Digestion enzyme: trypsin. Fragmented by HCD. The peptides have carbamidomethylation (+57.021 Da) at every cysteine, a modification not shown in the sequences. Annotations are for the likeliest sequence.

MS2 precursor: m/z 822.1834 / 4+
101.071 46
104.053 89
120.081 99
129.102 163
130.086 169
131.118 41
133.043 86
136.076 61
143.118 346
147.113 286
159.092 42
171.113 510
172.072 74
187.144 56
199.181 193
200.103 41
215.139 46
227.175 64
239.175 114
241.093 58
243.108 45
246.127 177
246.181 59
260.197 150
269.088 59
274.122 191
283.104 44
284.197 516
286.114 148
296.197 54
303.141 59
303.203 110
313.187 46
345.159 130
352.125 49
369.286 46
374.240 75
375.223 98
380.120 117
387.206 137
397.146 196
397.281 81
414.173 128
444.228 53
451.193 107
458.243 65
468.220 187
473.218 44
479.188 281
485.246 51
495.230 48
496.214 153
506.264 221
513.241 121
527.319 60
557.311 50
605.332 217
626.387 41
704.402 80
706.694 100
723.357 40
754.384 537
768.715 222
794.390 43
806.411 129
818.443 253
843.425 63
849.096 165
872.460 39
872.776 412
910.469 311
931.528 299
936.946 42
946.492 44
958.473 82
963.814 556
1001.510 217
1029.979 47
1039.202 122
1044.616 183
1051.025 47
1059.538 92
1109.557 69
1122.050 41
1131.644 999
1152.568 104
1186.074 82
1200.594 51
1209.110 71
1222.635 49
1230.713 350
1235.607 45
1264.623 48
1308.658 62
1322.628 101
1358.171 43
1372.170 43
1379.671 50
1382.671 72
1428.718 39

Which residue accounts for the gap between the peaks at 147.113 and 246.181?
The distance between the peaks is 99.068, which fits the residue mass of valine (V), 99.068.

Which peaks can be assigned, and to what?
y26+++	963.814
y14++	754.384
b3	284.197
b2	171.113
y24+++	872.776
a2	143.118
y25+++	910.469
y1	147.113
y21+++	768.715
y27+++	1001.510
int. LI-CO	199.181
int. IC	274.122
int. IC-CO	246.127
y1-NH3	130.086
y23+++	849.096
y1-H2O	129.102
int. LIC	387.206
int. CLA	345.159
y22+++	806.411
y28+++	1039.202
y3	303.203
y21++	1152.568
y19+++	706.694
y19++	1059.538
imm(M)	104.053
imm(C(cam))	133.043
b4	397.281
y4	374.240
y22++	1209.110
int. ICLA	458.243
int. LI	227.175
y24++	1308.658
y2	246.181
y22-NH3++	1200.594
b5	557.311
y12	1264.623
y19-NH3++	1051.025
imm(Q)	101.071
a4	369.286
int. LAQ	313.187
int. CLAQ	473.218
y17++	946.492
y8	794.390
int. AQ	200.103
y7	723.357

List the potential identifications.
{"AVLICLAQLGEPELRDSRDELLASMMAGVK": 0.99}

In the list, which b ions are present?
b2, b3, b4 and b5.

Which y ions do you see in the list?
y1, y2, y3, y4, y7, y8, y12, y14, y17, y19, y21, y22, y23, y24, y25, y26, y27 and y28.

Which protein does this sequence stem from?
Telomere length regulation protein TEL2 homolog (TELO2, Q9Y4R8), residues 363 to 392.

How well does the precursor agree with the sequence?
Calculation gives m/z 822.1805, hence an error of +3.5 ppm.